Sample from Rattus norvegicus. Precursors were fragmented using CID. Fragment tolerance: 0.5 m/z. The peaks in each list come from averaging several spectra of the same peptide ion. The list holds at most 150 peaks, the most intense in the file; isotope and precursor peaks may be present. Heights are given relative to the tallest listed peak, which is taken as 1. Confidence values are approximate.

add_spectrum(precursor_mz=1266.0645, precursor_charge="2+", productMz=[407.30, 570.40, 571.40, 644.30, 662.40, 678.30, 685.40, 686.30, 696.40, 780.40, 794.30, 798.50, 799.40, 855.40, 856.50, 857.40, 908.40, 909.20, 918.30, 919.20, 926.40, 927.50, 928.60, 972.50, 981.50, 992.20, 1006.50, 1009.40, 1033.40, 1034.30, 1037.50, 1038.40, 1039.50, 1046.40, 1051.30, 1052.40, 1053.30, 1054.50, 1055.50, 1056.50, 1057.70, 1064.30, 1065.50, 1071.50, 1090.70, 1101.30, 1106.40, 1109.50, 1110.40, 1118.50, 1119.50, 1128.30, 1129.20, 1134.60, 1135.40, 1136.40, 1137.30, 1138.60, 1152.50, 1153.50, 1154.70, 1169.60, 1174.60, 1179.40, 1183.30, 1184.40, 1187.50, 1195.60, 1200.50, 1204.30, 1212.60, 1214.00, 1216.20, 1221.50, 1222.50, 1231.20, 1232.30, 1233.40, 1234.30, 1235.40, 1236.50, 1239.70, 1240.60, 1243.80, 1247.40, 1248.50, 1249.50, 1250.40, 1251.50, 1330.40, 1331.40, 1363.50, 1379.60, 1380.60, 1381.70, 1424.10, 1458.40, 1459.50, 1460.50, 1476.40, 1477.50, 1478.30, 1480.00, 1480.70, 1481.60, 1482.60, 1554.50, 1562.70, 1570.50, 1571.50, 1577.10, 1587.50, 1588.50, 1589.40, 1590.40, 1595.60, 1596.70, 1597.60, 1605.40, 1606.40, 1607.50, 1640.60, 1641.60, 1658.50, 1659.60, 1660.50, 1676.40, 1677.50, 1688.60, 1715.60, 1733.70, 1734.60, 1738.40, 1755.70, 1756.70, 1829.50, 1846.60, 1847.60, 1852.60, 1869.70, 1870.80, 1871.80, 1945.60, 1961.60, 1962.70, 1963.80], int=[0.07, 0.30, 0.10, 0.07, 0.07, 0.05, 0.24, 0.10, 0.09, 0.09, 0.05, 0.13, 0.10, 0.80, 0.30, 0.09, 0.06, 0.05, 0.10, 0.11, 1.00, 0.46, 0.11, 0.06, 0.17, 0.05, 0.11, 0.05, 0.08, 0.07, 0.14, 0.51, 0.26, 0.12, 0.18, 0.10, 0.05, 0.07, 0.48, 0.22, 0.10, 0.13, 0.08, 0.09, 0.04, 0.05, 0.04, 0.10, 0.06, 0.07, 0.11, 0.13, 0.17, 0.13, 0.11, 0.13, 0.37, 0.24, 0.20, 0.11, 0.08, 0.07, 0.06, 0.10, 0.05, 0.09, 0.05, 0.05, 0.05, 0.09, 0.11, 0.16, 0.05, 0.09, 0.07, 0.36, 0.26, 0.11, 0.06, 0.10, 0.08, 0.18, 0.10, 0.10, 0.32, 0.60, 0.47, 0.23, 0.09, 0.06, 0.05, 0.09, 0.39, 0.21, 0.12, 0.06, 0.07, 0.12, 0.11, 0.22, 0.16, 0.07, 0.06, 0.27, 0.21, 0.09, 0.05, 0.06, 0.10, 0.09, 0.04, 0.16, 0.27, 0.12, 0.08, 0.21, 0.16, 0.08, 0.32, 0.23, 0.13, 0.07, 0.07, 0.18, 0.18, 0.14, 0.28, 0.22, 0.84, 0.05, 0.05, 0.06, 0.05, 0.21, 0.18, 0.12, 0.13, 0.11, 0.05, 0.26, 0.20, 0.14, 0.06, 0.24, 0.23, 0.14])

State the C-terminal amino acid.
K, lysine.

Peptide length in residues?
A total of 22 residues.

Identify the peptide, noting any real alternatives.
AWGSEMNC(cam)DTNPLEAGLDYFIK
Confidence in the match: very strong, 98%
Alternative assignments: none

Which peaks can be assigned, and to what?
| m/z | ion |
|---|---|
| 407.30 | y3 |
| 570.40 | y4 |
| 571.40 | y4 13C |
| 644.30 | b6-H2O |
| 685.40 | y5 |
| 686.30 | y5 13C |
| 780.40 | y6-H2O |
| 798.50 | y6 or y14²⁺ |
| 855.40 | y7 |
| 856.50 | y7 13C |
| 918.30 | b8-H2O |
| 919.20 | b8-NH3 |
| 926.40 | y8 |
| 927.50 | y8 13C |
| 1033.40 | b9-H2O |
| 1037.50 | y9-H2O |
| 1038.40 | y9-NH3 |
| 1039.50 | y9-NH3 13C |
| 1051.30 | b9 |
| 1052.40 | b9 13C |
| 1055.50 | y9 |
| 1056.50 | y9 13C |
| 1137.30 | y20²⁺ |
| 1152.50 | b10 |
| 1153.50 | b10 13C |
| 1248.50 | b11-H2O or y11-NH3 |
| 1363.50 | b12 |
| 1379.60 | y12 |
| 1380.60 | y12 13C |
| 1458.40 | b13-H2O |
| 1459.50 | b13-NH3 |
| 1460.50 | b13-NH3 13C |
| 1476.40 | b13 |
| 1477.50 | b13 13C |
| 1480.70 | y13 |
| 1481.60 | y13 13C |
| 1587.50 | b14-H2O |
| 1588.50 | b14-NH3 |
| 1589.40 | b14-NH3 13C |
| 1595.60 | y14 |
| 1596.70 | y14 13C |
| 1605.40 | b14 |
| 1606.40 | b14 13C |
| 1658.50 | b15-H2O |
| 1676.40 | b15 |
| 1677.50 | b15 13C |
| 1715.60 | b16-H2O |
| 1733.70 | b16 |
| 1734.60 | b16 13C |
| 1755.70 | y15 |
| 1756.70 | y15 13C |
| 1846.60 | b17 |
| 1847.60 | b17 13C |
| 1869.70 | y16 |
| 1870.80 | y16 13C |
| 1961.60 | b18 |
| 1962.70 | b18 13C |

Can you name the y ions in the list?
y3, y4, y5, y7, y8, y9, y12, y13, y14, y15, y16 and y20.

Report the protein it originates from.
Dimethylglycine dehydrogenase, mitochondrial (Dmgdh, Q63342), residues 719 to 740.